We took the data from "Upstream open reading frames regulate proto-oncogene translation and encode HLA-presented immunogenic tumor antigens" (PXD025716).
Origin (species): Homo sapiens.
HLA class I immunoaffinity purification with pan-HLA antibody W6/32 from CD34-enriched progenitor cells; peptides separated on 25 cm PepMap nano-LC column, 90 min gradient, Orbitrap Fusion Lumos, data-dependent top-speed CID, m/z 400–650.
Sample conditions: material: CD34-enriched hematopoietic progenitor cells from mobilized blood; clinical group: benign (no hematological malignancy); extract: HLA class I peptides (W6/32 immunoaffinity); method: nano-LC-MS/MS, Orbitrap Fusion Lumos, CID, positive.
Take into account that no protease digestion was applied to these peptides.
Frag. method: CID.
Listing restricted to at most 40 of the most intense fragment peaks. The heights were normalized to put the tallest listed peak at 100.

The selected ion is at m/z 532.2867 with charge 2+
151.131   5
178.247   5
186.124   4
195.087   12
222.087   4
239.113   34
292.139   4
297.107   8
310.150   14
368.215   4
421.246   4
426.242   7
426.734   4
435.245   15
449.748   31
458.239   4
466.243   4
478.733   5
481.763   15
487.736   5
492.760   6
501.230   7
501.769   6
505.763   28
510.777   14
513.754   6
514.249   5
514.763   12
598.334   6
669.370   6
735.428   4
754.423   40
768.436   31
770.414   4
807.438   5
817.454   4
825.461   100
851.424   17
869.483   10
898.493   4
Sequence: THAGVRLYF
How sure: 99%
Mods: none
Calculated mass: 1062.5611 Da
Share of listed intensity explained: 52%
Bond coverage: 6 of 8
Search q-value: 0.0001
Protein: Nuclear pore complex protein Nup155 (NUP155, O75694)
Location: 362-370
Taxon: Homo sapiens
Measured neutral mass: 1062.559 Da
Peak labels: 239.113 (b2), 292.139 (b3-H2O), 310.150 (b3), 368.215 (b7++), 449.748 (b8++), 466.243 (b5), 481.763 (y8++), 598.334 (y4), 735.428 (b7), 754.423 (y6), 825.461 (y7), 898.493 (b8)